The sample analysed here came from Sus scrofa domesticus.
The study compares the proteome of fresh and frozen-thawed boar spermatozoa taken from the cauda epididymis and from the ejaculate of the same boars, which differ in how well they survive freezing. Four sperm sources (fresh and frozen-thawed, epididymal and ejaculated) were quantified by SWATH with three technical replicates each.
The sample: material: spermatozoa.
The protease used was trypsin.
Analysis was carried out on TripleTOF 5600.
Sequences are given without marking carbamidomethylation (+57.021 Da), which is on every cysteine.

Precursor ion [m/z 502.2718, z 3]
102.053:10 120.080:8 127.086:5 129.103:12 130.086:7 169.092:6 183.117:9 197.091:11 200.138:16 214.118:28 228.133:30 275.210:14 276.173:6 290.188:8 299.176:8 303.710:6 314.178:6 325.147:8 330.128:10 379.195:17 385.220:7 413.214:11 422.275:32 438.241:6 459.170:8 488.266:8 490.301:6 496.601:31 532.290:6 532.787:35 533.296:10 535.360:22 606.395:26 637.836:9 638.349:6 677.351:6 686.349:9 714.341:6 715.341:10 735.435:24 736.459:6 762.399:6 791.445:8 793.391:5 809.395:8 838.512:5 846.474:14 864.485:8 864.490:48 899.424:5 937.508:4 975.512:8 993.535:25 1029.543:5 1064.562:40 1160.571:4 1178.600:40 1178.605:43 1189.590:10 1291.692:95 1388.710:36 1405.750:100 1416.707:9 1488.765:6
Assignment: VNLNAEEEALFKK, confident
Molecular formula: C67H109N17O22
Monoisotopic mass: 1503.7933 Da
Share of listed intensity explained: 69%
Cleavages seen: 11 of 12
Source protein: L-lactate dehydrogenase C chain (LDHC, Q9TSX5)
Residues: 306-318
Species: Sus scrofa
Observed mass: 1503.794 Da
Peak annotations:
275.210 y2
422.275 y3
535.360 y4
606.395 y5
735.435 y6
864.485 y7
993.535 y8
1064.562 y9
532.787 y9++
1178.605 y10
1291.692 y11
1405.750 y12
214.118 b2
899.424 b8
129.103 y1-H2O
130.086 y1-NH3
846.474 y7-H2O
975.512 y8-H2O
488.266 y8-H2O++
637.836 y11-NH3++
1388.710 y12-NH3
197.091 b2-NH3
496.601 precursor-NH3+++
200.138 int. NL-CO
228.133 int. NL
276.173 int. FK
330.128 int. AEE
413.214 int. NLNA
459.170 int. AEEE
120.080 immonium F